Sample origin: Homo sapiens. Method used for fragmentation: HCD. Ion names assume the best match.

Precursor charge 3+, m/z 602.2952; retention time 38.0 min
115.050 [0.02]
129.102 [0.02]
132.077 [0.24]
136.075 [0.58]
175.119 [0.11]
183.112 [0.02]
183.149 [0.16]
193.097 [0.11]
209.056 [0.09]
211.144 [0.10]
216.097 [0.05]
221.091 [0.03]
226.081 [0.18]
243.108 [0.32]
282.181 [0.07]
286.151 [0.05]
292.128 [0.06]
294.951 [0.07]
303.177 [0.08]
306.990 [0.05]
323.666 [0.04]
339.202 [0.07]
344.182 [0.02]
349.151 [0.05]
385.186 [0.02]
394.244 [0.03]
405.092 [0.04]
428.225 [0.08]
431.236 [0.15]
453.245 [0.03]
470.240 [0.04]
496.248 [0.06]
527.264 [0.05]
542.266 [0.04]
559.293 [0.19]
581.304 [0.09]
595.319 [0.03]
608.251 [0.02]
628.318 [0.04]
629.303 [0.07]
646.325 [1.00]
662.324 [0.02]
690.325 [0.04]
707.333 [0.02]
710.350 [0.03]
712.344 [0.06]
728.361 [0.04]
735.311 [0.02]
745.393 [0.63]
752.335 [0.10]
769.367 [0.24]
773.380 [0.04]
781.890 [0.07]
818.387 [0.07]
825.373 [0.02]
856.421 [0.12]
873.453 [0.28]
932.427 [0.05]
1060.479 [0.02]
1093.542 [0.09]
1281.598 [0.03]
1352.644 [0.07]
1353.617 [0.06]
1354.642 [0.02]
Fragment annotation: 175.119 is y(1); 303.177 is y(2); 431.236 is y(3); 559.293 is y(4); 646.325 is y(5); 323.666 is y(5)(2+); 745.393 is y(6); 873.453 is y(7); 1093.542 is y(9); 1281.598 is y(11); 1352.644 is y(12); 781.890 is y(14)(2+); 243.108 is b(2); 453.245 is b(4); 581.304 is b(6); 712.344 is b(7); 769.367 is b(8); 932.427 is b(9); 1060.479 is b(10); 286.151 is y(2)-17; 542.266 is y(4)-17; 628.318 is y(5)-18; 629.303 is y(5)-17; 728.361 is y(6)-17; 856.421 is y(7)-17; 428.225 is y(7)-18(2+); 773.380 is y(14)-17(2+); 226.081 is b(2)-17; 752.335 is b(8)-17; 183.149 is int(PI-28); 193.097 is int(GY-28); 211.144 is int(PI); 216.097 is int(SQ); 221.091 is int(GY); 282.181 is int(PIA); 292.128 is int(YQ); 339.202 is int(QPI); 349.151 is int(GYQ); 470.240 is int(PIAGM); 527.264 is int(PIAGMG); 136.075 is immonium Y
Candidate: NQPIAGMGYQVSQQQR, 0.99
Mods: none
Monoisotopic mass: 1803.8686 Da
Share of listed intensity explained: 85%
Bond coverage: 13 of 15